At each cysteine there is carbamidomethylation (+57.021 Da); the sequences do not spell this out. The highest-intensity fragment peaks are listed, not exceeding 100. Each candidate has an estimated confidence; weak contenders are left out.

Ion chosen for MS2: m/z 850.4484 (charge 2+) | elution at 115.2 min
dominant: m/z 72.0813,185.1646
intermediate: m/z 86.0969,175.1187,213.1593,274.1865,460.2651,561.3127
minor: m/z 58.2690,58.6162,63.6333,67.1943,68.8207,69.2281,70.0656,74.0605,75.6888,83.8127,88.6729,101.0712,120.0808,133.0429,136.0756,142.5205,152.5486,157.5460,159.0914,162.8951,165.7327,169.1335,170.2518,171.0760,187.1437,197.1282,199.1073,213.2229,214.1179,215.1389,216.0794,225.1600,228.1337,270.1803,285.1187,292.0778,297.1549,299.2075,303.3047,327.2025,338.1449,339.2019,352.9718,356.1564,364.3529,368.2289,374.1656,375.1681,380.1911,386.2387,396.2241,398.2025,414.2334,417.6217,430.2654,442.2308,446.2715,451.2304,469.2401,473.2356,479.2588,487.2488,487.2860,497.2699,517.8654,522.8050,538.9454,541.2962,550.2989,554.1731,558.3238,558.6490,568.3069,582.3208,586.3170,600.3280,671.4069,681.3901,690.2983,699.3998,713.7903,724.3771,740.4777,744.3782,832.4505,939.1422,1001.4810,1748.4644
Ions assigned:
175.1187 → y1+
274.1865 → y2+
460.2651 → y3+
561.3127 → y4+
724.3771 → y5+
1001.4810 → y7+
213.1593 → b2+
270.1803 → b3+
327.2025 → b4+
414.2334 → b5+
586.3170 → b7+
699.3998 → b8+
396.2241 → b5-H2O+
497.2699 → b6-H2O+
568.3069 → b7-H2O+
681.3901 → b8-H2O+
185.1646 → a2+
299.2075 → a4+
386.2387 → a5+
558.3238 → a7+
671.4069 → a8+
228.1337 → LN internal
72.0813 → Imm-V
74.0605 → Imm-T
86.0969 → Imm-L/I
136.0756 → Imm-Y
159.0914 → Imm-W
First choice: VLGGSTALNYYTWVR - highly likely
Chemical formula: C79H118N20O22 | Mass error: +5.5 ppm | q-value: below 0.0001 | Protein match: Glucose-methanol-choline oxidoreductase (CNAG_05258, J9VS38) | Position in protein: 97-111 | Precursor neutral mass: 1698.882 Da | Residues whose order the peaks leave open: V1-L2, T6-A7, N9-Y10

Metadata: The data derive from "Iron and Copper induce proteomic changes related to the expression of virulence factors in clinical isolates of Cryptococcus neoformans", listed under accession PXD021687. Biological source: Cryptococcus neoformans VNI. Recorded for this sample: strain: clinical isolate 2807 (VNI); material: cytoplasmic protein extract of yeast cells; medium: minimal medium. The proteins had been digested by trypsin. MS instrument: Q Exactive HF.